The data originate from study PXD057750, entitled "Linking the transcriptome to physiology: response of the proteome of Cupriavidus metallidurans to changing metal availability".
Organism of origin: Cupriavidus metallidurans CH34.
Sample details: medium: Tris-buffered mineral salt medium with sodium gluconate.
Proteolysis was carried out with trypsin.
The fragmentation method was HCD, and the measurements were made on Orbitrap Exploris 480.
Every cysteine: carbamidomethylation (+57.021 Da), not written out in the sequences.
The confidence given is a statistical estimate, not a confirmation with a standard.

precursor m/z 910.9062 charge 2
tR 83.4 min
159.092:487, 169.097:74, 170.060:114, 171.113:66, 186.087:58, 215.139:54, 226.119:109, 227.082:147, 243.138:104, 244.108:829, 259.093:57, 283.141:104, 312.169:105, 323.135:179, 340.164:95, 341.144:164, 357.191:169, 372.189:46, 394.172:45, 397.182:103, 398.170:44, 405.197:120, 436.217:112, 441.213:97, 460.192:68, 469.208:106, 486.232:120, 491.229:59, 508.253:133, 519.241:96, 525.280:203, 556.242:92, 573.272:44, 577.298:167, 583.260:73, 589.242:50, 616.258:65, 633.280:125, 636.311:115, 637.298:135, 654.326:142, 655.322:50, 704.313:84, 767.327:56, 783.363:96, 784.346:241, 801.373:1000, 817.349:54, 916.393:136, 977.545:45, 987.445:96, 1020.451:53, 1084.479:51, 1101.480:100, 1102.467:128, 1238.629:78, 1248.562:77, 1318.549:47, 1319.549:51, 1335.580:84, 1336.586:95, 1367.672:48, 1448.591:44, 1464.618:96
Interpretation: WGIESFNADPANNKEE - confident, 99%
PTMs: none; Error: -1.9 ppm; Share of listed intensity explained: 63%; Protein: Molybdopterin synthase catalytic subunit (moaE, Q1LLY5); Residues: 148-163; Species: Cupriavidus metallidurans; Measured neutral mass: 1819.798 Da
Matched peaks:
159.092:487 imm. W, 169.097:74 int(PA), 170.060:114 none, 171.113:66 int(GI), 186.087:58 int(NA), 215.139:54 none, 226.119:109 none, 227.082:147 none, 243.138:104 none, 244.108:829 b2, 259.093:57 y2-H2O, 283.141:104 int(PAN), 312.169:105 none, 323.135:179 none, 340.164:95 none, 341.144:164 none, 357.191:169 b3, 372.189:46 int(NKE), 394.172:45 none, 397.182:103 int(PANN), 398.170:44 none, 405.197:120 y3, 436.217:112 none, 441.213:97 none, 460.192:68 none, 469.208:106 none, 486.232:120 b4, 491.229:59 none, 508.253:133 none, 519.241:96 y4, 525.280:203 int(PANNK), 556.242:92 none, 573.272:44 b5, 577.298:167 none, 583.260:73 none, 589.242:50 none, 616.258:65 y5-NH3, 633.280:125 y5, 636.311:115 none, 637.298:135 none, 654.326:142 none, 655.322:50 none, 704.313:84 y6, 767.327:56 none, 783.363:96 y7-H2O, 784.346:241 y7-NH3, 801.373:1000 y7, 817.349:54 b7-NH3, 916.393:136 y8, 977.545:45 none, 987.445:96 y9, 1020.451:53 b9, 1084.479:51 none, 1101.480:100 y10, 1102.467:128 none, 1238.629:78 none, 1248.562:77 y11, 1318.549:47 y12-NH3, 1319.549:51 y12-NH3 M+1, 1335.580:84 y12, 1336.586:95 y12 M+1, 1367.672:48 none, 1448.591:44 none, 1464.618:96 y13